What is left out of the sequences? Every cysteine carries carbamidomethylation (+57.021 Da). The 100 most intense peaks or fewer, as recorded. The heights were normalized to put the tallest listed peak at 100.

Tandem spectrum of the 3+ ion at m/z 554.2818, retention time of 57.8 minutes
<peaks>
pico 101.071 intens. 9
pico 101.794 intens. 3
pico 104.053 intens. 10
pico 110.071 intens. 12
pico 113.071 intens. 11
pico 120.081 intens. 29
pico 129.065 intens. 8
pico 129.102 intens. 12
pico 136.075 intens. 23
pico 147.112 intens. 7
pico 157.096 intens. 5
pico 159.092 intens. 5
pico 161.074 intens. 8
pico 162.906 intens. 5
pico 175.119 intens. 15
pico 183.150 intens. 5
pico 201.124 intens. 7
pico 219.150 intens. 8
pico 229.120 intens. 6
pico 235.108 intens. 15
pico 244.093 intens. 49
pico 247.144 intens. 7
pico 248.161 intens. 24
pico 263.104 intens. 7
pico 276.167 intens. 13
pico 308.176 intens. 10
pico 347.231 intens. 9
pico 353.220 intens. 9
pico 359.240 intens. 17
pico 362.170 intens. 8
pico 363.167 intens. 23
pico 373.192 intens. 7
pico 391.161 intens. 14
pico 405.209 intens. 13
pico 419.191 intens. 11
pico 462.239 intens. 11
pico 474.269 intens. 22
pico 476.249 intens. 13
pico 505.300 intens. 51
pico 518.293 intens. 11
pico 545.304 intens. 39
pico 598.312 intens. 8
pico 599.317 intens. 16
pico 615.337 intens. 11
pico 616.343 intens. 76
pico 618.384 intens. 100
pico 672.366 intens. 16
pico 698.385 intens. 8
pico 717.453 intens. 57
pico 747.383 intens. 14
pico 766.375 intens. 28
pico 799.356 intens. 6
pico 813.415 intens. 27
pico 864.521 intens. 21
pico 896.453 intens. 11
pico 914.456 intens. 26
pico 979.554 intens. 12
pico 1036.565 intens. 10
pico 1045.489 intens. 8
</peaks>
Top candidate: KIQNDVDTMAADALR (very high)
PTMs: none | Intensity explained: 30% | Bonds covered: 9 of 14 | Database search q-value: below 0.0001 | Order taken from the database: K1-D5, A13-L14
Explained peaks:
175.12: y1
359.24: y3
474.27: y4
545.30: y5
616.34: y6
747.38: y7
599.32: b5
698.39: b6
813.42: b7
914.46: b8
1045.49: b9
353.22: b3-NH3
896.45: b8-H2O
101.07: imm(Q)
104.05: imm(M)
Probably mixed in: AGDFVLGTVTK, charge 2, m/z 554.31; its peaks: b2 129.07, y1 147.11, b3 244.09, y2 248.16, y3 347.23, b4 391.16, y5 505.30, y6 618.38, y7 717.45, y8 864.52, y9 979.55, y10 1036.57

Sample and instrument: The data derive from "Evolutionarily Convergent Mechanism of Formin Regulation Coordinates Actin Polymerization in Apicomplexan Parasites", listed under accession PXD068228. Sampled organism(s): Toxoplasma gondii ME49. Recorded for this sample: strain: ME49; extract: in-gel tryptic digest. Protease used: trypsin. The mass spectrometer was Orbitrap Eclipse.